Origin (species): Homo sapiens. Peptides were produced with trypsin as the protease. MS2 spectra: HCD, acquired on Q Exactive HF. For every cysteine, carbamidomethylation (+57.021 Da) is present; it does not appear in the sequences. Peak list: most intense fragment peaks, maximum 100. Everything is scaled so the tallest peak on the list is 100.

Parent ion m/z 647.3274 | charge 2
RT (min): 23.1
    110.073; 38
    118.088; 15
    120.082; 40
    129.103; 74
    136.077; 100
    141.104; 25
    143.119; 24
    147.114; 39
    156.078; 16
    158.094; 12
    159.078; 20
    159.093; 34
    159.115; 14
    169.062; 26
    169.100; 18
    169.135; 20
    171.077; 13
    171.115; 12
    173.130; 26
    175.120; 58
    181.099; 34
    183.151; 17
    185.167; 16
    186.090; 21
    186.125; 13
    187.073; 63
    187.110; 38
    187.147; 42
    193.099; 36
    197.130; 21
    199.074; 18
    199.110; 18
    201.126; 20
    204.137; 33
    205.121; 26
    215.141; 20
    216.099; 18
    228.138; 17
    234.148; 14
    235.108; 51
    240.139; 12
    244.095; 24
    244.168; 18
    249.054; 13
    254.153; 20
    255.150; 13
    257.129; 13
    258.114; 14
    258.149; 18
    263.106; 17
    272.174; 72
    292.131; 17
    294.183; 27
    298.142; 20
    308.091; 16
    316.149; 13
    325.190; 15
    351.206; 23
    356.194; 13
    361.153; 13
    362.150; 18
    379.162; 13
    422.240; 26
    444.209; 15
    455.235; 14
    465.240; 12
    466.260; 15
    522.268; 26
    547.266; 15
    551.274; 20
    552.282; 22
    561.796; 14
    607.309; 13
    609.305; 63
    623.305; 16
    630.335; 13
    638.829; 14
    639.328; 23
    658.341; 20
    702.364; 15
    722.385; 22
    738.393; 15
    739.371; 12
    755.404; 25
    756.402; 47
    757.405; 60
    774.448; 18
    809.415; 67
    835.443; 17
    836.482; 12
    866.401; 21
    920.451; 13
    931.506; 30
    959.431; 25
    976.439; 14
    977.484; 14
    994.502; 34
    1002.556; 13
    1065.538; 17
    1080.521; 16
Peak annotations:
147.114 y1+ +K
204.137 y2+ +G
351.206 y3+ +F
465.240 y4+ +N
522.268 y5+ +G
609.305 y6+ +S
722.385 y7+ +L
809.415 y8+ +S
994.502 y10+ +GQ
187.073 b2+ +EG
129.103 y1-H2O+
186.125 y2-H2O+
187.110 y2-NH3+
920.451 y9-NH3+
977.484 y10-NH3+
169.062 b2-H2O+
159.078 a2+
228.138 int(GLG)
258.149 int(LSG)
356.194 int(GLGQ)
120.082 F immonium
Likeliest peptide: EGLGQSLSGNFGK
Probability correct: 99%
Modifications: none
Mass error: +3.2 ppm
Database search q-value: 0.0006
Measured neutral mass: 1292.640 Da
Order not fixed by the main ion series: E1-G2, G4-Q5